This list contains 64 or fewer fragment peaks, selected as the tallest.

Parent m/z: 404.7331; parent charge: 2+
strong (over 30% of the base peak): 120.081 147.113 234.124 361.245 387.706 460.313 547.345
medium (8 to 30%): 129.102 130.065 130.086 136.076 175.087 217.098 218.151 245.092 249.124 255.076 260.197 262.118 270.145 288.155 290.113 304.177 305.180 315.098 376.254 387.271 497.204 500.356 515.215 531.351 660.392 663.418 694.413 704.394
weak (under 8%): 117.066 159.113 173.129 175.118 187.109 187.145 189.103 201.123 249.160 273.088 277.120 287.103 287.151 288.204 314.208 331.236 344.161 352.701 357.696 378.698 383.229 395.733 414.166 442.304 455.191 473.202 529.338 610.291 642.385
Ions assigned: 147.113 = y1 +K; 260.197 = y2 +L; 361.245 = y3 +T; 460.313 = y4 +V; 547.345 = y5 +S; 694.413 = y6 +F; 262.118 = b2 +NF; 129.102 = y1-H2O; 130.086 = y1-NH3; 442.304 = y4-H2O; 529.338 = y5-H2O; 245.092 = b2-NH3; 234.124 = a2; 159.113 = int(SV-CO); 173.129 = int(VT-CO); 187.109 = int(SV); 201.123 = int(VT); 270.145 = int(SVT-H2O); 288.155 = int(SVT); 314.208 = int(VTL); 120.081 = Imm-F
Hits:
1. NFSVTLK [99%]
Mods: none; Molecular formula: C37H61N9O11; Calculated monoisotopic mass: 807.4491 Da; Cleavages seen: 6 of 6; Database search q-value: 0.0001; Protein: Thiol:disulfide interchange protein-like protein (Amuc_0343, B2UMX6)

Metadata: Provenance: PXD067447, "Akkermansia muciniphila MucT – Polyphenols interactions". Organism: Akkermansia muciniphila ATCC BAA-835. The sample: strain: MucT (ATCC BAA-835); material: cells; medium: basal medium; treatment: vehicle control; time: 21 h. Protease: trypsin. Fragment spectra were generated by HCD and measured on Orbitrap Exploris 480.